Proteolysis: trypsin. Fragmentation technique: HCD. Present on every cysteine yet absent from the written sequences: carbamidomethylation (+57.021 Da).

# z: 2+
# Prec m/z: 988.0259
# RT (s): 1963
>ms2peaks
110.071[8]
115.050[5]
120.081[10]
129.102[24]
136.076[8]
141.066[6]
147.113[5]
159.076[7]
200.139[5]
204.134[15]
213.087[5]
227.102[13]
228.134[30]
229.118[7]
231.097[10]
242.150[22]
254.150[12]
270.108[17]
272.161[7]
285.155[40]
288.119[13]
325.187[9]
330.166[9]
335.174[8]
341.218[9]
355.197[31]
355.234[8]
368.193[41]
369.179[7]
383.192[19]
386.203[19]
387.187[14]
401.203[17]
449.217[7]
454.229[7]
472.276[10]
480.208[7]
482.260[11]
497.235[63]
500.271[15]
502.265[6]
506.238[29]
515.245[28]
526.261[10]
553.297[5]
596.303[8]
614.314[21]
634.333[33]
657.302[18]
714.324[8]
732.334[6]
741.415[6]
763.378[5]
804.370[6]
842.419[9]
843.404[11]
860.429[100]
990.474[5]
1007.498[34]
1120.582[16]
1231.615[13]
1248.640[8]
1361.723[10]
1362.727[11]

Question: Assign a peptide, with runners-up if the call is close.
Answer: [+43.0058]-ALGTEVIQLFPEKGNMGK (99%)

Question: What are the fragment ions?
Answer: 115.05 b1, 120.08 immonium F, 129.10 y1-H2O, 141.07 internal-GT-H2O, 147.11 y1, 159.08 internal-GT, 200.14 a2, 204.13 y2, 213.09 internal-TE-H2O, 227.10 internal-PE, 228.13 b2, 229.12 internal-EV, 231.10 internal-TE, 242.15 internal-IQ, 254.15 internal-LGT-H2O, 270.11 internal-GTE-H2O, 272.16 internal-LGT, 285.16 b3, 288.12 internal-GTE, 330.17 internal-TEV, 335.17 y3, 341.22 internal-VIQ, 355.20 internal-PEK, 355.23 internal-IQL, 368.19 b4-H2O, 386.20 b4, 387.19 internal-GTEV, 401.20 internal-LGTE, 449.22 y4, 497.24 b5-H2O, 502.27 internal-FPEK, 506.24 y5, 515.25 b5, 526.26 internal-PEKGN, 596.30 b6-H2O, 614.31 b6, 634.33 y6, 657.30 internal-PEKGNM, 763.38 y7, 842.42 y8-H2O, 843.40 y8-NH3, 860.43 y8, 990.47 y9-NH3, 1007.50 y9, 1120.58 y10, 1231.62 y11-NH3, 1248.64 y11, 1361.72 y12, 1362.73 y12 iso1

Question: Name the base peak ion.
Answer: m/z 860.429, ion y8, the last 8 residues (PEKGNMGK), charge 1+.

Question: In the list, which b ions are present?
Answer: b1, b2, b3, b4, b5 and b6.

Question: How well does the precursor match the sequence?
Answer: The expected m/z is 988.0195, making the error +6.5 ppm.

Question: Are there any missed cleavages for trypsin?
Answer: 1 in total, after K13.